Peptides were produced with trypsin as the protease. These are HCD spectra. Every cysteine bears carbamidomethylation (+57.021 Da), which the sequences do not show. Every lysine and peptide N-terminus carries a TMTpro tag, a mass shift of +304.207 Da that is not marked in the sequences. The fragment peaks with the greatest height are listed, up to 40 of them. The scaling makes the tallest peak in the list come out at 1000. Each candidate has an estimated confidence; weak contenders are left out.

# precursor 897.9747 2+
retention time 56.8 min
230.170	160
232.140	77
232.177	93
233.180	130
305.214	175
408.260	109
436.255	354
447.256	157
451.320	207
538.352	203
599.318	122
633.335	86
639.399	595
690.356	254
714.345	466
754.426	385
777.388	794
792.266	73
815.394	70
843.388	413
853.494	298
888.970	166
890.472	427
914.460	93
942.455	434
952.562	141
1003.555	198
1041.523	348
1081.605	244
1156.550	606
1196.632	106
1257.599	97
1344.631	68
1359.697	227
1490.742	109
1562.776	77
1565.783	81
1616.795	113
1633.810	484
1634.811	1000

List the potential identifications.
MYDEVVDTSK 0.99

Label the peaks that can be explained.
305.21: tag ion, 408.26: a1, 436.26: b1, 451.32: y1, 538.35: y2, 599.32: b2, 639.40: y3, 714.35: b3, 754.43: y4, 815.39: a4, 843.39: b4, 853.49: y5, 888.97: prec-18(2+), 914.46: a5, 942.46: b5, 952.56: y6, 1041.52: b6, 1081.61: y7, 1156.55: b7, 1196.63: y8, 1257.60: b8, 1344.63: b9, 1359.70: y9

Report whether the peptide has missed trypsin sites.
Zero missed sites.

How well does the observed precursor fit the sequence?
Compared with the calculated m/z (897.9756), the error amounts to -1.0 ppm.

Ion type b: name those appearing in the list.
b1, b2, b3, b4, b5, b6, b7, b8 and b9.